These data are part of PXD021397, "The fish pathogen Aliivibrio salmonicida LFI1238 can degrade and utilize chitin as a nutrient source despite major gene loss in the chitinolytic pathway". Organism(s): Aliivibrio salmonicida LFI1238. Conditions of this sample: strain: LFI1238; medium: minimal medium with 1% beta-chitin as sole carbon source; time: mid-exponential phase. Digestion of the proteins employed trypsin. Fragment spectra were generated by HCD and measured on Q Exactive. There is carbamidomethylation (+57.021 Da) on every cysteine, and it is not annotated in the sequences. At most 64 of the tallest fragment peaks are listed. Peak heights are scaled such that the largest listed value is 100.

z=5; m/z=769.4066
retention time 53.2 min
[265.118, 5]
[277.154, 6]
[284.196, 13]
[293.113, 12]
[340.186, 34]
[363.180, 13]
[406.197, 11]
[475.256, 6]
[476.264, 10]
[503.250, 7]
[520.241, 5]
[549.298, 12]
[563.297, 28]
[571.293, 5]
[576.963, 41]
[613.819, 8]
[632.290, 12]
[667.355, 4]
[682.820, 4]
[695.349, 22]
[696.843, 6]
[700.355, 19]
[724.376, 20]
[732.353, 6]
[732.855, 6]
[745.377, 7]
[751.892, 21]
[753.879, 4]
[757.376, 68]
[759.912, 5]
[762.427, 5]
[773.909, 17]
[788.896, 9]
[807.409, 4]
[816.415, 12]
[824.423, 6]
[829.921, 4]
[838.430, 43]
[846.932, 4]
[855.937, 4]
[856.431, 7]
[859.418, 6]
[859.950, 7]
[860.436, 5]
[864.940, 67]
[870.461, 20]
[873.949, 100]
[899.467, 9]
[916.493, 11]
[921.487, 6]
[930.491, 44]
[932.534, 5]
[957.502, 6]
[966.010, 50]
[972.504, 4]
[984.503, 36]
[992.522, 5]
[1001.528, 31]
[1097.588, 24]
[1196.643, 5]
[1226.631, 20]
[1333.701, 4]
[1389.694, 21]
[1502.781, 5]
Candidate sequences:
1. GLIVNAGHGLTYHNVEAIAALPEIYELNIGHSIMGR [99%]
Modifications: none
Formula: C172H272N48O50S
Precursor error: +0.7 ppm
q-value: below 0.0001
Source protein: Pyridoxine 5'-phosphate synthase (pdxJ, B6EKM6)
Location: 186-221
Organism: Aliivibrio salmonicida
Identified fragments: {"y3+": 363.18, "y4+": 476.26, "y5+": 563.30, "y6+": 700.36, "y7+": 757.38, "y8+": 870.46, "y9+": 984.50, "y10+": 1097.59, "y10++": 549.30, "y11+": 1226.63, "y11++": 613.82, "y12+": 1389.69, "y12++": 695.35, "y13+": 1502.78, "y13++": 751.89, "y14++": 816.42, "y15++": 864.94, "y15+++": 576.96, "y16++": 921.49, "y18++": 992.52, "b3+": 284.20, "b8+": 762.43, "b10+": 932.53, "b12+": 1196.64, "b13+": 1333.70, "b13++": 667.36, "b14++": 724.38, "b15++": 773.91, "b16++": 838.43, "b17++": 873.95, "b18++": 930.49, "b19++": 966.01, "b20++": 1001.53, "y14-H2O++": 807.41, "y15-H2O++": 855.94, "y15-NH3++": 856.43, "b16-NH3++": 829.92, "b19-NH3++": 957.50, "internal TY": 265.12, "internal IY": 277.15, "internal YE": 293.11, "internal LPE": 340.19, "internal EIY": 406.20, "internal PEIY": 503.25, "internal YELN": 520.24, "internal PEIYE": 632.29, "internal PEIYEL": 745.38}